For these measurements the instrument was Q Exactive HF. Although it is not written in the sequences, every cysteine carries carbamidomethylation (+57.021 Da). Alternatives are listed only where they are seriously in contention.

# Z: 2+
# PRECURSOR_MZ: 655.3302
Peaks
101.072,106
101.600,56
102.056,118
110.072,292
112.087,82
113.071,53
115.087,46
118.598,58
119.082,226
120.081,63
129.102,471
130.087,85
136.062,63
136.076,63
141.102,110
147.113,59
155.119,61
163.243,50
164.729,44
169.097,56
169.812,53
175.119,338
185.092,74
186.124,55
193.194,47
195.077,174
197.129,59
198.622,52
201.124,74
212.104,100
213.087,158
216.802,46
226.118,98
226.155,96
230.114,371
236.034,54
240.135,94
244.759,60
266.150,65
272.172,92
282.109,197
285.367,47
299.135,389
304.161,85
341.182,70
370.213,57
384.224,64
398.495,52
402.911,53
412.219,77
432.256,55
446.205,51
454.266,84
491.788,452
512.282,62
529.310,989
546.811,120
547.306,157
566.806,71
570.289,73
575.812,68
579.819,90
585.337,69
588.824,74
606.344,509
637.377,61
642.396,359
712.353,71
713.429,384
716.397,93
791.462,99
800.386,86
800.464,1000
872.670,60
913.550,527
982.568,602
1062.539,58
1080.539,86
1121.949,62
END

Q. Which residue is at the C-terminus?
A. That is arginine (R).

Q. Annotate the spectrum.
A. 175.119 [y_1+ +R], 304.161 [y_2+ +E], 432.256 [y_3+ +K], 529.310 [y_4+ +P], 642.396 [y_5+ +L], 713.429 [y_6+ +A], 800.464 [y_7+ +S], 913.550 [y_8+ +L], 1080.539 [y_9+ +S(ph)], 230.114 [b_2+ +TQ], 512.282 [y_4-NH3+], 982.568 [y_9-H3PO4+], 1062.539 [y_9-H2O+], 491.788 [y_9-H3PO4++], 212.104 [b_2-H2O+], 213.087 [b_2-NH3+], 299.135 [b_3-H3PO4+], 412.219 [b_4-H3PO4+], 570.289 [b_6-H3PO4+], 606.344 [prec-H3PO4++], 201.124 [internal-LS], 226.155 [internal-PK], 101.072 [Imm-Q], 102.056 [Imm-E], 112.087 [Imm-R-NH3]

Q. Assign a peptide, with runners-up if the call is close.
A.
#1 TQS(ph)LSALPKER [very strong]

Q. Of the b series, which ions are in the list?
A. b2.

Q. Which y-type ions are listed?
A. y1, y2, y3, y4, y5, y6, y7, y8 and y9.

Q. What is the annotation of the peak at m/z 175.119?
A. Peak at m/z 175.119, assigned y_1+: the last residue (R), charge 1+.